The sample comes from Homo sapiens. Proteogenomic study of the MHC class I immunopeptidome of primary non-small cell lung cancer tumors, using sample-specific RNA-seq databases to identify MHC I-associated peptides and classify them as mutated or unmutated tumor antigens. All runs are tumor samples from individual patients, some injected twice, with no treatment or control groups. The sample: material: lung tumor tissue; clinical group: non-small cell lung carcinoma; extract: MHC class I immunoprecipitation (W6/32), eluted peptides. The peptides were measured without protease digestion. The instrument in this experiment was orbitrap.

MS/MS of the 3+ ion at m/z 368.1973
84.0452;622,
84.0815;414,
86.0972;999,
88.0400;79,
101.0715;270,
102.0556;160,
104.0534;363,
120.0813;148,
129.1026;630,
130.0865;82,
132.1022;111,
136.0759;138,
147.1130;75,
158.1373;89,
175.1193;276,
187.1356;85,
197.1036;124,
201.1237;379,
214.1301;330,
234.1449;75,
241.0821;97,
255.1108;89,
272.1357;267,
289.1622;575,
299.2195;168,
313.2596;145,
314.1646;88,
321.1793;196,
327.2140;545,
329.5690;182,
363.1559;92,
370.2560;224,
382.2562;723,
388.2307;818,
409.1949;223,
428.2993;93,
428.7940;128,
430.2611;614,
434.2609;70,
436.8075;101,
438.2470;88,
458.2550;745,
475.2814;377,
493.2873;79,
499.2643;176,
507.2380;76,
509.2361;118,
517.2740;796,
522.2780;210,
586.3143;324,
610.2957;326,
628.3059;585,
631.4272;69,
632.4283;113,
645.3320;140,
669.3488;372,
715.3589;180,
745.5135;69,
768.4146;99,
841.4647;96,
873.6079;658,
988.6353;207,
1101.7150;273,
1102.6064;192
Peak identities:
- y1, 175.12
- y2, 289.16
- y3, 388.23
- y4, 517.27
- y5, 645.33
- b2, 214.13
- b3, 327.21
- b4, 458.26
- b5, 586.31
- b6, 715.36
- y2-NH3, 272.14
- y4-H2O, 499.26
- y5-NH3, 628.31
- y5-H2O^2+, 314.16
- b2-NH3, 197.10
- a3, 299.22
- a4, 430.26
- E-H2O immonium, 84.05
- L/I immonium, 86.10
- Q immonium, 101.07
- E immonium, 102.06
- M immonium, 104.05
Matches: {"GRLMQEVNR": "99%"}
Modified residues: none
Molecular formula: C44H79N17O14S
Calculated mass: 1101.5713 Da
Mass error: -1.1 ppm
Cleavages seen: 7 of 8
Protein match: Coiled-coil domain-containing protein 85B (CCDC85B, Q15834)
Protein's organism: Homo sapiens
Neutral mass: 1101.570 Da
Stretches of unproven order: G1-R2
Probable second peptide in the scan: HRDIFVTSK, charge 3, m/z 368.20; its peaks: y1 147.11, y2 234.14, b3 409.19, y4 434.26, b4 522.28, b5 669.35, b6 768.41